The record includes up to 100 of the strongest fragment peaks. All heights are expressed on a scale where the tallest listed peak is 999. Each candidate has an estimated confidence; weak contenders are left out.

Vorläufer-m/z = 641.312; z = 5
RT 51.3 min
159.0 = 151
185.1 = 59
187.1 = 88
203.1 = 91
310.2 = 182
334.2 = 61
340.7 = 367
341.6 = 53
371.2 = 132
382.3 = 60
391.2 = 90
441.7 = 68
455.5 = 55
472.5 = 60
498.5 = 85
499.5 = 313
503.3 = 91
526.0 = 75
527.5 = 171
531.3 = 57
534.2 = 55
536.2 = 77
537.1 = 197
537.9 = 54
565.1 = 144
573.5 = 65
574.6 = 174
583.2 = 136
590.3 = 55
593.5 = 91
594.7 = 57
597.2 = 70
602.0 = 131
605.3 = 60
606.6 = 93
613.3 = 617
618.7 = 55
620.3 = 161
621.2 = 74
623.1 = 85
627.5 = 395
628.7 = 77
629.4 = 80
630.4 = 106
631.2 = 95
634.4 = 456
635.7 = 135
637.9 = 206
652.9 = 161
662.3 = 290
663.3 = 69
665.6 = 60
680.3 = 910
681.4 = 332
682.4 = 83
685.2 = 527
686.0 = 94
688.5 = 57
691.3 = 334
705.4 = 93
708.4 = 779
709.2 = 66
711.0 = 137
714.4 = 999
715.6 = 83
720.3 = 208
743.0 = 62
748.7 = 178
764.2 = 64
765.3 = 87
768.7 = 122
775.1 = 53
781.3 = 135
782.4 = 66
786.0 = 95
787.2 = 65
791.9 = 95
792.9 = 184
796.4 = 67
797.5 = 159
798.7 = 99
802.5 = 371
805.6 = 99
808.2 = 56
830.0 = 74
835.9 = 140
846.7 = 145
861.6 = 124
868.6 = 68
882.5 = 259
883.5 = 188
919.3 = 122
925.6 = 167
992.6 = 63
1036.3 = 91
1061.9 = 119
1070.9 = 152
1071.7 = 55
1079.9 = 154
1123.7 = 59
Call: STVKGADRASGDNVHIIDFSSYTTPGTDYK (prob. 0.99)
Formula: C138H212N38O50 | Calculated monoisotopic mass: 3201.5214 Da | Bond coverage: 14 of 29 | Source protein: Glucanase (Ccel_0732, B8I7V4) | Neutral mass: 3201.524 Da
Ions assigned:
| m/z | ion |
|---|---|
| 310.2 | y2 |
| 340.7 | y6^2 |
| 391.2 | y7^2 |
| 441.7 | y8^2 |
| 499.5 | b15^3 |
| 537.1 | b16^3 |
| 573.5 | b12^2 |
| 583.2 | y5 |
| 613.3 | b18^3 |
| 630.4 | b13^2 |
| 637.9 | parent-H2O^5 |
| 662.3 | y6-H2O or b19^3 |
| 680.3 | y6 |
| 681.4 | y6 13C |
| 691.3 | b20^3 |
| 720.3 | b21^3 |
| 748.7 | b15^2 |
| 781.3 | y7 |
| 782.4 | y7 13C |
| 797.5 | b8-H2O |
| 861.6 | b17^2 |
| 882.5 | y8 |
| 883.5 | y8 13C |
| 919.3 | b18^2 |
| 992.6 | b19^2 |
| 1036.3 | b20^2 |
| 1079.9 | b21^2 |

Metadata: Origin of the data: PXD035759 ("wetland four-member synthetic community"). A four-species synthetic wetland community (cellulolytic fermenter, sulfate reducer, hydrogenotrophic and acetoclastic methanogens) was grown on cellulose for 7 days, with or without daily sulfate addition, to study cross-feeding and the response to sulfate intrusion. The sample: organism: Ruminiclostridium cellulolyticum + Desulfovibrio vulgaris + Methanospirillum hungatei + Methanosaeta concilii; strain: H10 + Hildenborough + JF-1 + GP6; material: cells (quad-culture cell pellet); medium: modified VM medium with 10 g/L cellulose. The protein sample was treated with trypsin for digestion. Spectra were recorded on LTQ Orbitrap Elite using HCD fragmentation. Fragment tolerance: 0.5 m/z.